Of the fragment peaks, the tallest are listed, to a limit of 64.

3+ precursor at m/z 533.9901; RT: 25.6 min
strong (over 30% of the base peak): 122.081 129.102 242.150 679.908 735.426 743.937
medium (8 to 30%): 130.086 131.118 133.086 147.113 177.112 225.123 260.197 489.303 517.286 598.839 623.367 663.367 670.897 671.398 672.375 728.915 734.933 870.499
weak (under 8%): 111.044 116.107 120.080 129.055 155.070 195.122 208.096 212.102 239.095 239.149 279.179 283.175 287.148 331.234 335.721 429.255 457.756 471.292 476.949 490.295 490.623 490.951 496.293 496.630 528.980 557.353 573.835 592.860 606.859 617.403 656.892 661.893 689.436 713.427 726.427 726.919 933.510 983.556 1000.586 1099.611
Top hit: IQIVRGGSTAKGTALK
Assignment confidence: 99%
Monoisotopic mass: 1598.9468 Da
Mass error: +1.0 ppm
Share of listed intensity explained: 54%
Backbone bonds with an ion: 9 of 15
Order not shown by the fragments: R5-A10, G12-T13
What each peak is: 147.11 -> y_1, 260.20 -> y_2, 331.23 -> y_3, 489.30 -> y_5, 617.40 -> y_6, 573.84 -> y_12²⁺, 623.37 -> y_13²⁺, 679.91 -> y_14²⁺, 743.94 -> y_15²⁺, 496.29 -> y_15³⁺, 242.15 -> b_2, 983.56 -> b_10, 129.10 -> y_1-H2O, 130.09 -> y_1-NH3, 471.29 -> y_5-H2O, 734.93 -> y_15-H2O²⁺, 735.43 -> y_15-NH3²⁺, 225.12 -> b_2-NH3, 496.63 -> y_15³⁺ M+1
Likely also present: RSGKKLEDGPKFLK (3+, m/z 534.98): 429.26 -> b_4, 557.35 -> b_5, 689.44 -> y_6, 933.51 -> y_8

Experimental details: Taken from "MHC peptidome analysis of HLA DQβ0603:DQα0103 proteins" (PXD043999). Organism(s): Homo sapiens. Recorded for this sample: material: EBV-transformed B cell line, HLA-DQ peptidome. Which protease was used? None; the peptides were measured undigested. MS instrument: Q Exactive | fragmentation: HCD.